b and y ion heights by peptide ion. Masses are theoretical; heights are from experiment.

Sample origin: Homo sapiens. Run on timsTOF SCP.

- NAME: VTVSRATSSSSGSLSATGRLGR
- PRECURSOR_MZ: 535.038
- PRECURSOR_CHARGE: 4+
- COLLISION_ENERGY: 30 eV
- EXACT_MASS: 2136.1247
|| m/z || 相対強度 || 帰属 ||
|| 345.224 || 40 || y3 ||
|| 358.208 || 67 || b7^2 ||
|| 409.236 || 85 || y8^2 ||
|| 465.778 || 31 || y9^2 ||
|| 537.804 || 100 || y11^2 ||
|| 543.325 || 42 || b5 ||
|| 558.347 || 62 || y5 ||
|| 581.320 || 56 || y12^2 ||
|| 614.362 || 36 || b6 ||
|| 624.836 || 65 || y13^2 ||
|| 659.395 || 46 || y6 ||
|| 668.352 || 47 || y14^2 ||
|| 704.357 || 53 || b15^2 ||
|| 711.868 || 52 || y15^2 ||
|| 715.410 || 8 || b7 ||
|| 730.432 || 50 || y7 ||
|| 797.911 || 44 || y17^2 ||
END

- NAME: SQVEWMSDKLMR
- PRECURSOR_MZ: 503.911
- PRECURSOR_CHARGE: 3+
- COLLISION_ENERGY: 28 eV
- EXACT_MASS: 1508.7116
|| m/z || 相対強度 || 帰属 ||
|| 216.098 || 63 || b2 ||
|| 306.159 || 47 || y2 ||
|| 315.166 || 46 || b3 ||
|| 331.686 || 55 || y5^2 ||
|| 375.202 || 56 || y6^2 ||
|| 419.243 || 38 || y3 ||
|| 440.723 || 100 || y7^2 ||
|| 444.209 || 40 || b4 ||
|| 533.762 || 60 || y8^2 ||
|| 547.338 || 38 || y4 ||
|| 598.284 || 70 || y9^2 ||
|| 647.818 || 68 || y10^2 ||
|| 662.365 || 32 || y5 ||
|| 749.397 || 66 || y6 ||
|| 880.438 || 41 || y7 ||
|| 1066.517 || 58 || y8 ||
END

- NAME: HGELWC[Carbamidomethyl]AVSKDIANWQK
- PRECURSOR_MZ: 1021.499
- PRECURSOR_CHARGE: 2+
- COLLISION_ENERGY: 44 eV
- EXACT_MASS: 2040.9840
|| m/z || 相対強度 || 帰属 ||
|| 275.171 || 100 || y2 ||
|| 324.130 || 56 || b3 ||
|| 437.214 || 75 || b4 ||
|| 461.251 || 73 || y3 ||
|| 575.294 || 51 || y4 ||
|| 623.294 || 42 || b5 ||
|| 646.331 || 57 || y5 ||
|| 759.415 || 80 || y6 ||
|| 783.324 || 65 || b6 ||
|| 854.361 || 41 || b7 ||
END